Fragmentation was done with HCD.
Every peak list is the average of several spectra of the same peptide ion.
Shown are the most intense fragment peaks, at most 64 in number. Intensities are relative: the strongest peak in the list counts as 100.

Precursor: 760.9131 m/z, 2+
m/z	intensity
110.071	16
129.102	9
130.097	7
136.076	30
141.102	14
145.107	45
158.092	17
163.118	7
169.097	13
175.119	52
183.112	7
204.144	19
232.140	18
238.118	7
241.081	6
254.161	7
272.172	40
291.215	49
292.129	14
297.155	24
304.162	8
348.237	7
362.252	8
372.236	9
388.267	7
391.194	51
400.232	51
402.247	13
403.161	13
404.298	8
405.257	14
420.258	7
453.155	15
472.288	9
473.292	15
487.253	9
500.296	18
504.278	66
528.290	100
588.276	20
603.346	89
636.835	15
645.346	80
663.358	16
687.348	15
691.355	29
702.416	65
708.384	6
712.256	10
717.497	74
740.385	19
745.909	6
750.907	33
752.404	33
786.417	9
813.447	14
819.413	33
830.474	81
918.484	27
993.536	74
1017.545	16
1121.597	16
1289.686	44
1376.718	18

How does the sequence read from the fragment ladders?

Charge 2+ and m/z 760.9131 put the neutral mass of the precursor at 1519.812 Da.

y series, C-terminal residue first, counted from water plus a proton (19.018):
y1 175.119: +156.101 = R
y2 304.162: +129.043 = E
y3 391.194: +87.032 = S
y4 504.278: +113.084 = L/I
y5 603.346: +99.068 = V
y6 702.416: +99.070 = V
y7 830.474: +128.058 = Q
y8 993.536: +163.062 = Y
y9 1121.597: +128.061 = Q
y11 1289.686: +168.089 = a gap that could be A + P
Spacing between the final y ion and MH+: 231.13 = S with the terminal +144.10

Reading from the N-terminal end, the b series starts at a proton (1.007):
b1 232.140: +231.133 = S with the terminal +144.10
b3 400.232: +168.092 = a gap that could be A + P
b4 528.290: +128.058 = Q
b5 691.355: +163.065 = Y
b6 819.413: +128.058 = Q
b7 918.484: +99.071 = V
b8 1017.545: +99.061 = V

That gives [iTRAQ4plex]-S(168.092 Da)QYQVVLSER; these steps do not settle the rest. L = Leu or Ile.

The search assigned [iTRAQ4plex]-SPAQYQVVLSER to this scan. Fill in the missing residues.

- PA: calculated 168.090, observed 168.092
Peptide mass: 1519.812 Da (calculated).

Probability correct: 99%
Assignments: 136.08 is Imm-Y; 141.10 is int. PA-CO; 145.11 is tag ion; 158.09 is y_1-NH3; 169.10 is int. PA; 175.12 is y_1; 204.14 is a_1; 232.14 is b_1; 292.13 is int. QY; 297.16 is int. PAQ; 304.16 is y_2; 372.24 is a_3; 391.19 is y_3; 400.23 is b_3; 487.25 is y_4-NH3; 500.30 is a_4; 504.28 is y_4; 528.29 is b_4; 588.28 is int. PAQYQ; 603.35 is y_5; 636.84 is y_11-NH3^2; 645.35 is y_11^2; 663.36 is a_5; 687.35 is int. PAQYQV; 691.36 is b_5; 702.42 is y_6; 752.40 is p-NH3^2; 813.45 is y_7-NH3; 819.41 is b_6; 830.47 is y_7; 918.48 is b_7; 993.54 is y_8; 1017.55 is b_8; 1121.60 is y_9; 1289.69 is y_11